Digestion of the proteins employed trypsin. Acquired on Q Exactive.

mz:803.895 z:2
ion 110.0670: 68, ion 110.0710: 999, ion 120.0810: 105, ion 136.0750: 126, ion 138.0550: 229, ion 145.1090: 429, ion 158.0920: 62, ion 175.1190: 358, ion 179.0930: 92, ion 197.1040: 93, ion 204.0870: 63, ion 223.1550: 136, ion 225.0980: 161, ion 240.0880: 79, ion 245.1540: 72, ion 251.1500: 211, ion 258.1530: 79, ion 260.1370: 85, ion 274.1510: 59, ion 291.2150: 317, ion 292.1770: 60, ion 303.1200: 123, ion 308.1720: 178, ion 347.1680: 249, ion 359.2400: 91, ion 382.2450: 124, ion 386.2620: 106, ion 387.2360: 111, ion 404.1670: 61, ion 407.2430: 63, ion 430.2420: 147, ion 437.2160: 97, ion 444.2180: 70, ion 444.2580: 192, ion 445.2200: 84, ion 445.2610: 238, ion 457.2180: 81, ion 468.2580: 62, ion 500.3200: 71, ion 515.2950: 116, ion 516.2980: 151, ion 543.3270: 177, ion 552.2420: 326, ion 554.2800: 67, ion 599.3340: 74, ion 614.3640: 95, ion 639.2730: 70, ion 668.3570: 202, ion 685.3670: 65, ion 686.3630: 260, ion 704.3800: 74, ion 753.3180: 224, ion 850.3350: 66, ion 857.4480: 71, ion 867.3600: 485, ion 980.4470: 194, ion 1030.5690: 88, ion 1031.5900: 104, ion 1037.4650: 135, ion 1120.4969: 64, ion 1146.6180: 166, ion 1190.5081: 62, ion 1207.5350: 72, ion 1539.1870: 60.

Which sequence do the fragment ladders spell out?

Precursor (2+) at m/z 803.895: neutral mass 1605.775 Da.

b series, N-terminal residue first, counted from a proton (1.007):
b1 308.1720: +307.1647 = Y with the terminal +144.10
b2 437.2160: +129.0440 = E
b3 552.2420: +115.0260 = D
b4 639.2730: +87.0310 = S
b5 753.3180: +114.0450 = N
b6 867.3600: +114.0420 = N
b7 980.4470: +113.0870 = L/I
b8 1037.4650: +57.0180 = G
Subtract the last b ion from the whole peptide (MH+, less water): 551.31 = an unassigned stretch

These steps get as far as (+144.10)-YEDSNNLG<gap 551.31>, leaving the gaps open. Each L may be isoleucine.

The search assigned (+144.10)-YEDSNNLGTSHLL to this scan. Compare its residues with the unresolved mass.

- TSHLL: calculated 551.307, observed 551.31
Its calculated mass is 1605.776 Da, and the precursor gives 1605.775.

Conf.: firm, 99%
Fragment assignments: y3 at 382.2450; b1 at 308.1720; b2 at 437.2160; b3 at 552.2420; b4 at 639.2730; b5 at 753.3180; b6 at 867.3600; b7 at 980.4470; b8 at 1037.4650; b6-17 at 850.3350; b9-18 at 1120.4969; b10-18 at 1207.5350; imm(H) at 110.0710; imm(Y) at 136.0750; whole tag at 145.1090